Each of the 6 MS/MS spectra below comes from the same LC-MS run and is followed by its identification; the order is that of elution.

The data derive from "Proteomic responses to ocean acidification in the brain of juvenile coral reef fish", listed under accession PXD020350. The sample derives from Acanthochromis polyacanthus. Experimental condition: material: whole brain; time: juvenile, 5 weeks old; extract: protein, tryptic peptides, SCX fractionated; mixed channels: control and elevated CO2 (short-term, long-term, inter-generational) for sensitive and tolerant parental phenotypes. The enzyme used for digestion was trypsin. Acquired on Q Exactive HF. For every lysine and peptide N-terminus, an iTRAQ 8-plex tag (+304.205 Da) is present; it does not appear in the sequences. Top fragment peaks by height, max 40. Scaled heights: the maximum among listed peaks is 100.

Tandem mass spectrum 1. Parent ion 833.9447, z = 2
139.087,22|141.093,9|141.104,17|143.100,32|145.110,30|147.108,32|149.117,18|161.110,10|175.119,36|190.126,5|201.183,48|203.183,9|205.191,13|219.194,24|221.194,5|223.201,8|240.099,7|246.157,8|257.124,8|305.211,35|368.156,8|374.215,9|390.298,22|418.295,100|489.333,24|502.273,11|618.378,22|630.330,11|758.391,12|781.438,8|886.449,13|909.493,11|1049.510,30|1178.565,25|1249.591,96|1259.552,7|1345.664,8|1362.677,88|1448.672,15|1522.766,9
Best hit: IAEYQQQQQAR, 0.99
Mods: only the fixed ones
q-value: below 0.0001
Organism: Acanthochromis polyacanthus
Stretches of unproven order: none
Assigned peaks:
* 175.12 = y1
* 246.16 = y2
* 257.12 = internal-QQ
* 305.21 = whole tag
* 374.22 = y3
* 390.30 = a1
* 418.30 = b1
* 489.33 = b2
* 502.27 = y4
* 618.38 = b3
* 630.33 = y5
* 758.39 = y6
* 781.44 = b4
* 886.45 = y7
* 909.49 = b5
* 1049.51 = y8
* 1178.57 = y9
* 1249.59 = y10

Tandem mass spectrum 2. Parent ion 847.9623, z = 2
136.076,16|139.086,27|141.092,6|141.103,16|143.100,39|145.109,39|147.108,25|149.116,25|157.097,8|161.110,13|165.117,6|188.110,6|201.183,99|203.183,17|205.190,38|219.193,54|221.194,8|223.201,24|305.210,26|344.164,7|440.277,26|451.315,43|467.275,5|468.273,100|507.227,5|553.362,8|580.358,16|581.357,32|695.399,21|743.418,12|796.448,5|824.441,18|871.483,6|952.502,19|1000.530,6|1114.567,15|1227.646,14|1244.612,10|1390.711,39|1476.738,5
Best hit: YINEQYEK, 0.99
Mods: only the fixed ones
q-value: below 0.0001
Stretches of unproven order: none
Assigned peaks:
* 136.08 = imm. Y
* 305.21 = whole tag
* 440.28 = a1
* 451.32 = y1
* 468.27 = b1
* 553.36 = a2
* 580.36 = y2
* 581.36 = b2
* 695.40 = b3
* 743.42 = y3
* 796.45 = a4
* 824.44 = b4
* 871.48 = y4
* 952.50 = b5
* 1000.53 = y5
* 1114.57 = y6
* 1227.65 = y7
* 1244.61 = b7

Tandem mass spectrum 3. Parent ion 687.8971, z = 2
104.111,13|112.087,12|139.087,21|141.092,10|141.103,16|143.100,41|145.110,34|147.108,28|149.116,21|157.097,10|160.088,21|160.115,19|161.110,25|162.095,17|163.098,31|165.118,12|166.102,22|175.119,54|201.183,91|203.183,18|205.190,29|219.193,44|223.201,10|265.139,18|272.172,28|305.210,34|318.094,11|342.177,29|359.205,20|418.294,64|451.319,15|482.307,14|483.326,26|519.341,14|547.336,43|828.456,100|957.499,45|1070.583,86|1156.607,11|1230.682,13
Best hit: LEPSATLPSR, 0.90
Mods: only the fixed ones
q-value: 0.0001
Stretches of unproven order: P3-L7, P8-S9
Assigned peaks:
* 112.09 = imm. R-17
* 175.12 = y1
* 305.21 = whole tag
* 342.18 = y3-17
* 359.21 = y3
* 418.29 = b1
* 519.34 = a2
* 547.34 = b2
* 828.46 = y8
* 957.50 = y9

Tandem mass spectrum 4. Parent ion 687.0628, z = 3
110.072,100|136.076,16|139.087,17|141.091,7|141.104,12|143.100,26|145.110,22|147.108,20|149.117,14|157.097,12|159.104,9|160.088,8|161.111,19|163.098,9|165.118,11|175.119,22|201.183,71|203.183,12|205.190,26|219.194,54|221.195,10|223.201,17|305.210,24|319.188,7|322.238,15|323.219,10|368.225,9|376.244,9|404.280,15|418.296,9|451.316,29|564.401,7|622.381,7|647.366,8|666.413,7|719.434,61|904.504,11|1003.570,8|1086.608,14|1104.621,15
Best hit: VGSLENVTHVPGGGK, 0.99
Mods: only the fixed ones
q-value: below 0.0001
Stretches of unproven order: G2-N6, H9-V10
Assigned peaks:
* 110.07 = imm. H
* 305.21 = whole tag
* 404.28 = b1
* 451.32 = y1
* 622.38 = y4
* 719.43 = y5
* 904.50 = b6
* 1003.57 = b7
* 1086.61 = b8-18
* 1104.62 = b8

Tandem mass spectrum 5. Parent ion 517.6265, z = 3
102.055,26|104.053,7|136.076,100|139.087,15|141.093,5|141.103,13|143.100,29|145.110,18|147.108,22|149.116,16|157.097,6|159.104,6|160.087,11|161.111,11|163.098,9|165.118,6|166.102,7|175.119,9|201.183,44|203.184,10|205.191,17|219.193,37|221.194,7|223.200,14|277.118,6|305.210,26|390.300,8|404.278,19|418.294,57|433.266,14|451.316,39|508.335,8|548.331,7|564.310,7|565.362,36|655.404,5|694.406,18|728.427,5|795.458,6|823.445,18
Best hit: LFEEYNK, 0.95
Mods: only the fixed ones
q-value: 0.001
Organism: Acanthochromis polyacanthus
Stretches of unproven order: Y5-N6
Assigned peaks:
* 102.06 = imm. E
* 136.08 = imm. Y
* 305.21 = whole tag
* 390.30 = a1
* 418.29 = b1
* 451.32 = y1
* 548.33 = y2-17
* 565.36 = b2
* 694.41 = b3
* 728.43 = y3
* 823.45 = b4

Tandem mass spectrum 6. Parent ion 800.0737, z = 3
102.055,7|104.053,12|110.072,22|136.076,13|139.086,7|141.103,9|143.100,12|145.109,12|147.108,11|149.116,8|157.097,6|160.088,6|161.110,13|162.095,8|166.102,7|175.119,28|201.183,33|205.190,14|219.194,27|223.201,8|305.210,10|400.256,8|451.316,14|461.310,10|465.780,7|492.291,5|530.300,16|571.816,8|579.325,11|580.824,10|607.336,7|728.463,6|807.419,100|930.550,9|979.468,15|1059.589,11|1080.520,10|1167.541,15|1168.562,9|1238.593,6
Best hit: RPAVAMETASTGDPMSGLFR, 0.99
Mods: only the fixed ones
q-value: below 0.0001
Organism: Acanthochromis polyacanthus
Stretches of unproven order: P2-V4, G12-D13, P14-M15, G17-F19
Assigned peaks:
* 102.06 = imm. E
* 104.05 = imm. M
* 175.12 = y1
* 305.21 = whole tag
* 400.26 = b5^2
* 461.31 = b1
* 465.78 = b6^2
* 492.29 = y4
* 530.30 = b7^2
* 571.82 = b8-18^2
* 579.33 = y5
* 580.82 = b8^2
* 607.34 = b9-18^2
* 728.46 = b4
* 807.42 = y7
* 930.55 = b6
* 979.47 = y9
* 1059.59 = b7
* 1080.52 = y10
* 1167.54 = y11
* 1238.59 = y12